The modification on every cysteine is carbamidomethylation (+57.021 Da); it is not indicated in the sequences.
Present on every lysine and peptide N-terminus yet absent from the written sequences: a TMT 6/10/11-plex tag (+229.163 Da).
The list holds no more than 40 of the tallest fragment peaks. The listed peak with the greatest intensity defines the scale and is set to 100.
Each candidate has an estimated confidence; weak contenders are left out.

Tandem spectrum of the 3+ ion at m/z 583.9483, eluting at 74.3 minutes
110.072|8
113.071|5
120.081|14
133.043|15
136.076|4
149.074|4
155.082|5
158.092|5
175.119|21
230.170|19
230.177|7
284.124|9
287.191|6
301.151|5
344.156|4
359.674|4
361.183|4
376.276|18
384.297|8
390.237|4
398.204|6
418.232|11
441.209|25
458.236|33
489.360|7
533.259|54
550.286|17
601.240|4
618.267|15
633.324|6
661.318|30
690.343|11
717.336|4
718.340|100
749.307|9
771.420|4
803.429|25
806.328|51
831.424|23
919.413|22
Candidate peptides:
* GMDQGLLGMCPGER [confident]
Calculated monoisotopic mass: 1748.8211 Da
Mass error: +1.1 ppm
Matched intensity: 82%
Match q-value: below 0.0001
Protein: Peptidyl-prolyl cis-trans isomerase FKBP10 (FKBP10, Q96AY3)
Taxon: Homo sapiens
Residues the ladder does not order: G12-E13
Assignments:
C(cam) immonium: 133.043
int. PG: 155.082
y1-NH3: 158.092
y1: 175.119
intact tag: 230.170
int. PGE: 284.124
b1: 287.191
y3-NH3: 344.156
y3: 361.183
a2: 390.237
b2: 418.232
y4-NH3: 441.209
y4: 458.236
b3: 533.259
y5-NH3: 601.240
y5: 618.267
a4: 633.324
b4: 661.318
a5: 690.343
b5: 718.340
y6: 749.307
a6: 803.429
y7: 806.328
b6: 831.424
y8: 919.413

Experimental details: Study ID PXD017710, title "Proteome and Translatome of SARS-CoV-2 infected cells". This sample is of Homo sapiens origin. Experimental condition: run type: fraction series; material: cells; fraction: 4. Digestion enzyme: trypsin. Fragmentation by HCD; spectra measured on Q Exactive HF.